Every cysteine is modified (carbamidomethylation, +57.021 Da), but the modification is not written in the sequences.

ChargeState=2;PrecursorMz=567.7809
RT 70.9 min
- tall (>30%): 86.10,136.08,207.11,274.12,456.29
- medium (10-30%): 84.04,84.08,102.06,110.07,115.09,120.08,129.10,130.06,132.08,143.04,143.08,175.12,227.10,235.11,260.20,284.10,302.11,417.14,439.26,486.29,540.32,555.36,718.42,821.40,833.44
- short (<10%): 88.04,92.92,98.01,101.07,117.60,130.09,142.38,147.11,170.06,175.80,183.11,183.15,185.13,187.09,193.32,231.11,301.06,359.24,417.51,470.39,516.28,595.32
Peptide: DWDYVPLAR (high)
Modified residues: none
Theoretical neutral mass: 1133.5506 Da
Error: -2.9 ppm
Bonds covered: 6 of 8
Order not shown by the fragments: D1-W2, L7-A8
Peak annotations:
- 86.10: imm(L/I)
- 136.08: imm(Y)
- 456.29: y4
- 274.12: a2
- 175.12: y1
- 833.44: y7
- 718.42: y6
- 417.14: b3
- 302.11: b2
- 555.36: y5
- 284.10: b2-H2O
- 439.26: y4-NH3
- 185.13: int. LA
- 88.04: a1
- 359.24: y3

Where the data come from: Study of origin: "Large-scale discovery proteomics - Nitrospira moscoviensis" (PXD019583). Organism: Nitrospira moscoviensis. Recorded for this sample: run type: fraction series; strain: M-1; genome: NZ_CP011801.1; material: cells; medium: NOB mineral salts medium with nitrite; setting: membrane bioreactor, steady state; extract: soluble protein fraction, high pH reversed-phase fractionated; fraction: high pH fraction 4. The proteins underwent trypsin digestion. Measured on Q Exactive.